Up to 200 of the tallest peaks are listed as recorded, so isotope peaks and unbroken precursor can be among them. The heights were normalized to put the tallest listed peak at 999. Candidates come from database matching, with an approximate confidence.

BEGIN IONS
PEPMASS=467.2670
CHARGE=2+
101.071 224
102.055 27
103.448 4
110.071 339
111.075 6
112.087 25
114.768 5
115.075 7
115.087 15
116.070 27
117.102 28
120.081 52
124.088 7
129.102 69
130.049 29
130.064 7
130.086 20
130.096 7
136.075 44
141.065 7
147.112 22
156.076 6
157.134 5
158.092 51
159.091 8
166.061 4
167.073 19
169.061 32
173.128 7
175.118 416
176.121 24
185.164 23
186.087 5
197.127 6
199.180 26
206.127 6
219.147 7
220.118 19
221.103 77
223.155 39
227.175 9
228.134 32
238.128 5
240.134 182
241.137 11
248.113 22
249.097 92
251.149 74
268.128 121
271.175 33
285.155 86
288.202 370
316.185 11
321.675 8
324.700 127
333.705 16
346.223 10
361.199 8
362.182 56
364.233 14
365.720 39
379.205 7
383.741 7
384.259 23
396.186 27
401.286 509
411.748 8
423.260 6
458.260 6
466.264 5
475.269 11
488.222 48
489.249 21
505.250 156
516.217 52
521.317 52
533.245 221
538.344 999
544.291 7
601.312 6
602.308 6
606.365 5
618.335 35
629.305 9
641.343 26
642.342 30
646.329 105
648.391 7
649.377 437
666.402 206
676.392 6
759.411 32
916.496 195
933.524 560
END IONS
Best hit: (pyro)-QGVQHLLR
Confidence: confident, 99%
Precursor error: +0.3 ppm
Intensity explained: 81%
Cleavages seen: 7 of 7
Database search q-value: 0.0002
Measured neutral mass: 932.519 Da
Order not shown by the fragments: none
Annotated peaks: 101.071 -> immonium Q | 110.071 -> immonium H | 111.075 -> immonium H isotope | 112.087 -> immonium R-NH3 | 141.065 -> a2 | 158.092 -> y1-NH3 | 169.061 -> b2 | 175.118 -> y1 | 176.121 -> y1 isotope | 199.180 -> internal-LL-CO | 223.155 -> internal-HL-CO | 227.175 -> internal-LL | 228.134 -> internal-VQ | 240.134 -> a3 | 241.137 -> a3 isotope | 251.149 -> internal-HL | 268.128 -> b3 | 271.175 -> y2-NH3 | 285.155 -> internal-GVQ | 288.202 -> y2 | 333.705 -> y5++ | 364.233 -> internal-HLL | 379.205 -> internal-QHL | 384.259 -> y3-NH3 | 396.186 -> b4 | 401.286 -> y3 | 411.748 -> y7++ | 458.260 -> precursor-H2O++ | 505.250 -> a5 | 516.217 -> b5-NH3 | 521.317 -> y4-NH3 | 533.245 -> b5 | 538.344 -> y4 | 618.335 -> a6 | 629.305 -> b6-NH3 | 646.329 -> b6 | 649.377 -> y5-NH3 | 666.402 -> y5 | 759.411 -> b7 | 933.524 -> precursor

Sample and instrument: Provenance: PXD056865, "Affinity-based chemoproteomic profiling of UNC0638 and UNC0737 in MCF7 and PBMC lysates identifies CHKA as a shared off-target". Organism of origin: Homo sapiens. Experimental condition: strain: peripheral blood mononuclear cells; material: whole cell lysate; extract: affinity pull-down on immobilised UNC0965 (biotinylated UNC0638). The digesting enzyme was trypsin. Data acquired on Q Exactive. Processing: isotope clusters collapsed and converted to charge 1; other peaks left as measured.